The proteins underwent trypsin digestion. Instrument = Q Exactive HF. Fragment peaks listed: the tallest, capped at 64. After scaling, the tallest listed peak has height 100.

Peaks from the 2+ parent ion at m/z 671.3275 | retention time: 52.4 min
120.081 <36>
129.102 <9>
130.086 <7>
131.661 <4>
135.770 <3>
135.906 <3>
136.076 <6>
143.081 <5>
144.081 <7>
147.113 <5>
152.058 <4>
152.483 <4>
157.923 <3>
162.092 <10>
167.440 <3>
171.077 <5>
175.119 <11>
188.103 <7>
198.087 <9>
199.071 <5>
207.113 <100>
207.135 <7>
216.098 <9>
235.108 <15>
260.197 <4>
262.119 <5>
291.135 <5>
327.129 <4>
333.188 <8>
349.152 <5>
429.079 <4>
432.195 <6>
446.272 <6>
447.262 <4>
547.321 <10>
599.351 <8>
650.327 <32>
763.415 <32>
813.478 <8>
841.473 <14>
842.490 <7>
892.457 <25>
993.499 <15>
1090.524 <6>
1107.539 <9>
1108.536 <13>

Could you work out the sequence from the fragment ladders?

The neutral mass is 1340.640 Da for the 2+ precursor at m/z 671.3275.

From a start of water plus a proton (19.018), the y ions read from the C-terminal end:
y1 175.119: +156.101 = R
y3 333.188: +158.069 = a gap consistent with A + S, or G + T
y4 446.272: +113.084 = L/I
y5 547.321: +101.049 = T
y6 650.327: +103.006 = C
y7 763.415: +113.088 = L/I
y8 892.457: +129.042 = E
y9 993.499: +101.042 = T
y10 1107.539: +114.040 = N
Subtract the last y ion from the whole peptide (MH+): 234.11 = a gap consistent with A + Y, or F + S, or H + P

b series, reading in from the N-terminus, initial value a proton (1.007):
b2 235.108: +234.101 = a gap consistent with A + Y, or F + S, or H + P
b3 349.152: +114.044 = N

That gives [gap 234.101]NTELCTL[gap 158.069]R; these steps do not settle the rest. L = Leu or Ile.

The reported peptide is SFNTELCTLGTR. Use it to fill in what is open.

- SF: calculated 234.100, observed 234.101
- GT: calculated 158.069, observed 158.069
Peptide mass: 1340.639 Da (calculated).

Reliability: high
Fragment annotation:
a_2	207.11
F immonium	120.08
y_6	650.33
y_7	763.42
y_8	892.46
y_9	993.50
b_2	235.11
y_1	175.12
y_5	547.32
y_10	1107.54
int. NT	216.10
int. NT-H2O	198.09
y_3	333.19
int. NT-CO	188.10
y_10-NH3	1090.52
y_4	446.27
b_3	349.15
int. FN	262.12